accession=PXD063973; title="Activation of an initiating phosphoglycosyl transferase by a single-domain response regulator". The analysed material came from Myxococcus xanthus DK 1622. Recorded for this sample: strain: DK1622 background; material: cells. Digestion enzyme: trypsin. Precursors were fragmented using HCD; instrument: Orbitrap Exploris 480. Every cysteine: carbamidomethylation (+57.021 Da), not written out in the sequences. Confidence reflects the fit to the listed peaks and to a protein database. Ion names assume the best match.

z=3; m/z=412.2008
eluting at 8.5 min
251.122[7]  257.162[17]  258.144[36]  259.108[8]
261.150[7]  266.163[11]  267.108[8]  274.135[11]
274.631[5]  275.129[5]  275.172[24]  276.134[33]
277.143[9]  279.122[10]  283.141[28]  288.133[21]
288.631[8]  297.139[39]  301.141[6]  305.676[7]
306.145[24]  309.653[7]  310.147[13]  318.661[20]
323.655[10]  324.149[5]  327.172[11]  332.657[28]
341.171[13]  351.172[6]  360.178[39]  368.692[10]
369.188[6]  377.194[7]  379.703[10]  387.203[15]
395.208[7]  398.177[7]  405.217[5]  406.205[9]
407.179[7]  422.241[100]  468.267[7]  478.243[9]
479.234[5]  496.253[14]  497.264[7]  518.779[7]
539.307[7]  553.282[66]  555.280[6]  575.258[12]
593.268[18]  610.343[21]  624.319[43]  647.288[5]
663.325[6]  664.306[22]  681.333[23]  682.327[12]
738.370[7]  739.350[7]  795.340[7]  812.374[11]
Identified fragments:
* 275.172 = y2 +QK
* 422.241 = y3 +F
* 553.282 = y4 +M
* 277.143 = y4++
* 624.319 = y5 +A
* 739.350 = y6 +N(deam)
* 266.163 = b2 +KH
* 395.208 = b3 +E
* 496.253 = b4 +T
* 306.145 = b5++ +N(deam)
* 682.327 = b6 +A
* 407.179 = b7++ +M
* 257.162 = y2-H2O
* 258.144 = y2-NH3
* 405.217 = y3-NH3
* 377.194 = b3-H2O
* 478.243 = b4-H2O
* 479.234 = b4-NH3
* 593.268 = b5-H2O
* 297.139 = b5-H2O++
* 664.306 = b6-H2O
* 332.657 = b6-H2O++
* 795.340 = b7-H2O
* 398.177 = b7-H2O++
* 406.205 = precursor-H2O+++
* 267.108 = int. HE
* 276.134 = int. FQ
Sequence: KHETN(deam)AMFQK
Probability: 75%
Could also be: KHETNAMFQK selected as M+1 (25%)
Taxon: Myxococcus xanthus